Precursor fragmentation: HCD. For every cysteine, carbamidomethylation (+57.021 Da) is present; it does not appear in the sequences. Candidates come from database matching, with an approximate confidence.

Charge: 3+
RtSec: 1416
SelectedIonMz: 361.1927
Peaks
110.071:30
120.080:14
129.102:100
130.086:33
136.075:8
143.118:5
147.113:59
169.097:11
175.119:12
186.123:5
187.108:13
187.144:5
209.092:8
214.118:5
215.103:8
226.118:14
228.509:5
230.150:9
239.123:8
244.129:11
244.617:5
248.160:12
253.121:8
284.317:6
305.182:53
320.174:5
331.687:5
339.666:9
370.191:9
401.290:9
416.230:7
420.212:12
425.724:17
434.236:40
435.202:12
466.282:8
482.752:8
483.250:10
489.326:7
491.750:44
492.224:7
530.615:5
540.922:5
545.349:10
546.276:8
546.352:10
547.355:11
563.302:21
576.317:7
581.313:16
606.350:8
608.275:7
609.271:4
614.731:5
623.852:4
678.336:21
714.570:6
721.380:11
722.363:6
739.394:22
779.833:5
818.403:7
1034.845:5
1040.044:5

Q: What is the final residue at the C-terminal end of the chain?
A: Lysine, K.

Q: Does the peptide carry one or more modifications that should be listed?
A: No modifications to list.

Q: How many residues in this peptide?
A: Residues: 9.

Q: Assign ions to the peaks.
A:
y1: 147.113
y2: 248.160
y3: 305.182
y4: 420.212
y5: 576.317
y6++: 370.191
y7++: 434.236
y8++: 491.750
b2: 215.103
b5++: 331.687
y1-H2O: 129.102
y1-NH3: 130.086
y2-H2O: 230.150
y7-NH3++: 425.724
y8-H2O++: 482.752
a2: 187.108
internal-YRD: 435.202
imm. Y: 136.075

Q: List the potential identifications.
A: VDKYRDGTK (99%)

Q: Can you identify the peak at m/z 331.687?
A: The peak at m/z 331.687 is b5++: the first 5 residues (VDKYR), charge 2+.